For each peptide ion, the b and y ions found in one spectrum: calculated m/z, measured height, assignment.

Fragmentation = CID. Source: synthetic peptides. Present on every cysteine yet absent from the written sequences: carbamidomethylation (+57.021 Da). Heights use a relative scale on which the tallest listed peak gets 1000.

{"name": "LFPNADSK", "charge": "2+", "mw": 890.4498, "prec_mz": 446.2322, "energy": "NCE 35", "peak_mz": [147.113,234.145,261.160,316.156,349.172,358.213,389.690,420.209,472.255,534.252,543.293,631.305,658.320,745.352,778.373], "intensity": [1,66,417,228,1,2,10,2,1,5,2,1000,24,2,5], "label": ["y1+","y2+","b2+","y6++","y3+","b3+","y7++","y4+","b4+","y5+","b5+","y6+","b6+","b7+","y7+"]}

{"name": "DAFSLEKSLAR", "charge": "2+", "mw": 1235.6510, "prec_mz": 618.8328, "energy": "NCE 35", "peak_mz": [175.119,187.071,246.156,334.140,352.208,359.240,396.200,408.751,421.172,446.272,452.267,496.258,525.801,534.256,561.319,574.367,663.298,703.410,791.393,816.494,878.425,903.526,991.509,1050.594,1062.547], "intensity": [11,38,56,114,21,102,1,84,107,619,539,4,1000,36,879,702,84,801,9,413,41,565,23,77,45], "label": ["y1+","b2+","y2+","b3+","y6++","y3+","b7++","y7++","b4+","y4+","y8++","b9++","y9++","b5+","y10++","y5+","b6+","y6+","b7+","y7+","b8+","y8+","b9+","y9+","b10+"]}

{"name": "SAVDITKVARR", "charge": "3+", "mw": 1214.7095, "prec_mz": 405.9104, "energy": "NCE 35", "peak_mz": [159.076,175.119,251.166,258.145,315.214,331.220,358.203,365.738,373.172,422.280,443.256,479.793,486.256,501.326,521.306,529.327,564.846,587.304,629.421,715.398,814.467,885.504], "intensity": [68,11,3,16,5,2,3,26,7,81,1,267,4,7,20,1000,54,1,1,1,1,1], "label": ["b2+","y1+","y4++","b3+","y5++","y2+","b7++","y6++","b4+","y7++","b9++","y8++","b5+","y4+","b10++","y9++","y10++","b6+","y5+","b7+","b8+","b9+"]}

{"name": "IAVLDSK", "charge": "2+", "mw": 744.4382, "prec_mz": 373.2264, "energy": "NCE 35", "peak_mz": [147.113,185.128,234.145,281.166,284.197,316.684,349.172,397.281,462.256,512.308,561.324,599.340,632.361], "intensity": [3,356,242,28,79,3,37,18,186,171,1000,2,211], "label": ["y1+","b2+","y2+","y5++","b3+","y6++","y3+","b4+","y4+","b5+","y5+","b6+","y6+"]}

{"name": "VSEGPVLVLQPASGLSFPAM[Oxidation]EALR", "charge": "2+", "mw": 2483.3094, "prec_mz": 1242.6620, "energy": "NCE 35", "peak_mz": [359.240,373.172,470.225,488.283,569.293,635.318,682.377,683.345,706.355,731.872,781.445,795.901,803.408,852.443,894.529,901.977,950.476,958.519,1008.053,1022.588,1037.508,1119.641,1150.593,1190.678,1193.128,1207.614,1277.710,1294.646,1334.731,1365.683,1447.816,1462.736,1534.848,1590.794,1681.916,1703.879,1778.969,1802.947,1850.006,1916.031,1997.041], "intensity": [2,1,5,5,10,6,40,11,5,2,60,17,201,1,59,2,79,7,3,221,122,6,28,28,6,82,17,68,10,19,59,1000,33,206,101,217,2,104,5,41,4], "label": ["y3+","b4+","b5+","y4+","b6+","y5+","b7+","y13++","y6+","y14++","b8+","y15++","y7+","y16++","b9+","y17++","y8+","y18++","y19++","b10+","y9+","b11+","y10+","b12+","y23++","y11+","b13+","y12+","b14+","y13+","b15+","y14+","b16+","y15+","b17+","y16+","b18+","y17+","b19+","y18+","b20+"]}

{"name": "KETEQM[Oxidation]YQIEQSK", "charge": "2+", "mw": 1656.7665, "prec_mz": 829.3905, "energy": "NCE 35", "peak_mz": [234.145,258.145,359.193,362.203,382.168,448.230,463.700,488.235,491.246,527.729,584.271,585.777,604.330,616.294,648.792,650.298,700.822,712.822,732.389,756.338,763.329,765.343,895.452,926.392,1042.487,1054.451,1167.535,1170.546,1296.578,1299.589,1400.636,1424.636,1511.668,1529.679], "intensity": [43,86,95,336,5,2,8,251,783,59,67,116,707,146,46,7,78,73,379,200,172,202,777,218,479,530,1000,556,883,248,667,550,235,349], "label": ["y2+","b2+","b3+","y3+","b6++","y7++","b7++","b4+","y4+","b8++","b9++","y9++","y5+","b5+","b10++","y10++","y11++","b11++","y6+","b12++","b6+","y12++","y7+","b7+","y8+","b8+","b9+","y9+","b10+","y10+","y11+","b11+","b12+","y12+"]}

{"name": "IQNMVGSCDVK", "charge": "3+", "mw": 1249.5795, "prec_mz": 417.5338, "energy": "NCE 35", "peak_mz": [147.113,181.108,242.150,246.181,261.123,304.639,333.150,356.193,361.208,487.233,505.226,521.239,569.255,586.302,608.271,643.323,665.292,764.361,890.386,1005.413], "intensity": [20,4,149,628,10,16,32,135,18,1000,31,18,33,145,20,4,291,18,1,1], "label": ["y1+","y3++","b2+","y2+","y4++","y5++","y6++","b3+","y3+","b4+","y9++","y4+","y10++","b5+","y5+","b6+","y6+","y7+","b8+","b9+"]}

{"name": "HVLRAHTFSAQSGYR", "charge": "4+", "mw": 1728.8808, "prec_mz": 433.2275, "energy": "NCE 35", "peak_mz": [169.445,175.119,193.124,198.106,237.135,241.622,272.493,305.651,321.515,338.182,341.169,350.219,350.526,357.712,374.205,384.685,385.184,395.204,408.863,416.891,445.902,458.220,464.909,481.770,482.236,506.320,508.743,519.264,525.286,560.804,577.273,577.357,610.294,612.791,624.833,668.349,681.331,696.860,714.416,768.363,778.392,962.532], "intensity": [4,9,1,2,7,60,2,119,46,27,10,2,41,7,102,14,14,166,24,1000,131,1,19,36,408,4,4,7,100,342,5,5,53,1,149,2,4,3,1,3,2,1], "label": ["b4+++","y1+","b5+++","y3++","b2+","y4++","b7+++","y5++","b8+++","y2+","y6++","b3+","b9+++","b6++","b10+++","y7++","y10+++","y3+","y11+++","b11+++","b12+++","y8++","b13+++","b8++","y4+","b4+","y9++","b14+++","b9++","b10++","y10++","b5+","y5+","y11++","b11++","b12++","y6+","b13++","b6+","y7+","b14++","b8+"]}

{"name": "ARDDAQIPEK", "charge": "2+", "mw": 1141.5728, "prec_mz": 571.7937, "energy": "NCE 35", "peak_mz": [228.146,265.122,276.155,329.151,343.172,343.198,373.208,400.711,434.220,458.199,458.225,486.292,498.741,529.237,536.275,614.351,657.295,685.388,770.379,800.415,867.432,915.442,996.474,1071.543], "intensity": [19,2,46,6,26,26,624,1,6,167,167,61,3,24,9,7,226,134,1000,30,12,43,128,1], "label": ["b2+","b5++","y2+","b6++","b3+","y6++","y3+","y7++","b8++","b4+","y8++","y4+","b9++","b5+","y9++","y5+","b6+","y6+","b7+","y7+","b8+","y8+","b9+","y9+"]}

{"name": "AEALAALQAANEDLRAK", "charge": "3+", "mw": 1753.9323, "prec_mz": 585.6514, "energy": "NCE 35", "peak_mz": [201.087,218.150,244.171,272.124,301.685,374.251,385.208,423.227,456.245,458.746,487.335,494.265,527.282,558.294,614.836,640.366,650.354,685.873,731.405,742.415,768.425,769.402,777.934,804.921,839.462,910.499,916.485,987.522,1024.542,1370.739], "intensity": [77,1,26,67,4,5,44,12,32,117,3,12,21,50,63,16,189,358,5,256,13,6,1000,13,76,5,10,2,4,1], "label": ["b2+","y2+","y4++","b3+","y5++","y3+","b4+","y7++","b5+","y8++","y4+","y9++","b6+","y10++","y11++","b7+","y12++","y13++","y6+","y14++","b8+","b15++","y15++","b16++","b9+","b10+","y8+","y9+","b11+","y13+"]}

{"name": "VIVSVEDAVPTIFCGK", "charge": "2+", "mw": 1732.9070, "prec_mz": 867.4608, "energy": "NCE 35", "peak_mz": [312.228,364.165,399.260,461.247,498.329,511.233,554.279,624.317,627.371,668.334,725.365,742.398,761.385,813.435,817.927,822.418,912.504,921.486,992.523,1009.556,1107.550,1110.604,1223.688,1236.593,1335.661,1370.757,1422.693,1521.762,1530.787,1587.809,1634.846], "intensity": [9,12,4,13,23,95,9,27,10,5,24,45,1000,180,21,663,167,72,29,13,48,13,26,73,5,16,10,13,1,8,1], "label": ["b3+","y3+","b4+","y8++","b5+","y4+","y10++","y5+","b6+","y12++","y6+","b7+","y14++","b8+","y15++","y7+","b9+","y8+","y9+","b10+","y10+","b11+","b12+","y11+","y12+","b13+","y13+","y14+","b14+","b15+","y15+"]}

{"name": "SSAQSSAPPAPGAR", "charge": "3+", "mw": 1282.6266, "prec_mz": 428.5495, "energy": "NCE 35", "peak_mz": [152.092,175.071,175.119,200.619,236.137,246.108,246.156,284.664,303.178,333.190,368.709,374.167,400.230,412.225,455.741,461.199,471.267,519.770,548.231,555.289,568.320,619.268,665.373,716.321,813.374,884.411], "intensity": [1,32,32,205,3,12,12,36,47,1000,20,63,412,97,33,11,47,29,16,74,406,267,37,10,3,48], "label": ["y3++","b2+","y1+","y4++","y5++","b3+","y2+","y6++","y3+","y7++","y8++","b4+","y4+","y9++","y10++","b5+","y5+","y11++","b6+","y12++","y6+","b7+","y7+","b8+","b9+","b10+"]}

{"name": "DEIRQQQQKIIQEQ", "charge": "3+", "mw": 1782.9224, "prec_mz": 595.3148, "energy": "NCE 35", "peak_mz": [245.077,276.119,358.161,379.724,404.178,443.753,449.723,507.783,513.752,514.262,517.262,571.812,577.799,630.346,634.341,642.321,690.883,713.892,754.913,758.441,770.379,770.434,819.434,886.499,898.438,1014.558,1026.496,1154.591], "intensity": [31,49,12,1,60,4,46,7,55,55,24,13,140,51,145,20,478,59,797,20,138,138,1000,20,24,4,48,1], "label": ["b2+","y2+","b3+","y6++","y3+","y7++","b7++","y8++","b8++","b4+","y4+","y9++","b9++","y5+","b10++","b5+","b11++","y11++","b12++","y6+","b6+","y12++","b13++","y7+","b7+","y8+","b8+","b9+"]}

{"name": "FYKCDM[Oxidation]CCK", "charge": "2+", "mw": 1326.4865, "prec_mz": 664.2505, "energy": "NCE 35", "peak_mz": [300.136,307.143,311.139,431.167,439.234,445.137,467.174,509.185,511.182,590.716,591.198,599.265,614.209,714.292,729.236,861.327,889.267,1017.362,1021.358,1180.425,1181.388], "intensity": [1,51,86,9,66,7,89,931,11,430,430,155,462,375,228,58,1000,471,44,12,87], "label": ["b4++","y2+","b2+","b6++","b3+","y6++","y3+","y7++","b7++","y8++","b8++","b4+","y4+","b5+","y5+","b6+","y6+","y7+","b7+","y8+","b8+"]}